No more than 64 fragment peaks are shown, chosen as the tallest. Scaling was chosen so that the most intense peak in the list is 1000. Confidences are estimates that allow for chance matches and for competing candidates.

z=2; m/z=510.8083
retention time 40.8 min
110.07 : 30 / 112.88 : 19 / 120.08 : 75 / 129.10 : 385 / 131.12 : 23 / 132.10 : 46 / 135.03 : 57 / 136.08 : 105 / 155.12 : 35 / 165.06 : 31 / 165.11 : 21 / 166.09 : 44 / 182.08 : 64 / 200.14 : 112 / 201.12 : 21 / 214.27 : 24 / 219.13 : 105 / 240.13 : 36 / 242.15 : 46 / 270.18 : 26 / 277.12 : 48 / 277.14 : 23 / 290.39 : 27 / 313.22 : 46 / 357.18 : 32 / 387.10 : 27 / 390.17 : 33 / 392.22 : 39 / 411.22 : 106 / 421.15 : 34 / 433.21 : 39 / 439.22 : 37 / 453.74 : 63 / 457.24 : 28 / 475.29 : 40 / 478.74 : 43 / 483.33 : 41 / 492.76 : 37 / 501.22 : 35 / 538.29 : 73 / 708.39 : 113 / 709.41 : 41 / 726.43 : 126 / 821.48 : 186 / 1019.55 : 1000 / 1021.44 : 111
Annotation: [(136.08, "imm. Y"), (182.08, "y1"), (200.14, "b2"), (270.18, "int AVV"), (313.22, "b3"), (439.22, "y3"), (475.29, "y8^2"), (483.33, "b5"), (538.29, "y4"), (708.39, "y6"), (821.48, "y7")]
Top hit: AKIAVVEKY
Match confidence: very strong
Mods: none
Bonds covered: 6 of 8
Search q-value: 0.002
Protein match: F-box DNA helicase 1 (FBH1, Q8NFZ0)
Organism: Homo sapiens
Measured neutral mass: 1019.602 Da
Order taken from the database: A4-V5, E7-K8

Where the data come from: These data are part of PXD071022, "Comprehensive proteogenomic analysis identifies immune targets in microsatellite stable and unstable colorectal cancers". The sample was prepared from Homo sapiens. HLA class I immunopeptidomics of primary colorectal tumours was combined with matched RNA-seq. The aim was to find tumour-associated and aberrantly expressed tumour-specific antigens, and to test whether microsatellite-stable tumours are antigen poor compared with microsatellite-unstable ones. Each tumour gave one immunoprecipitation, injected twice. Sample details: material: primary tumor tissue (colon); clinical group: colorectal adenocarcinoma; extract: HLA class I peptides (W6/32 immunoprecipitation). Digestion: none; peptides measured without protease treatment. Spectra were acquired on Orbitrap Ascend.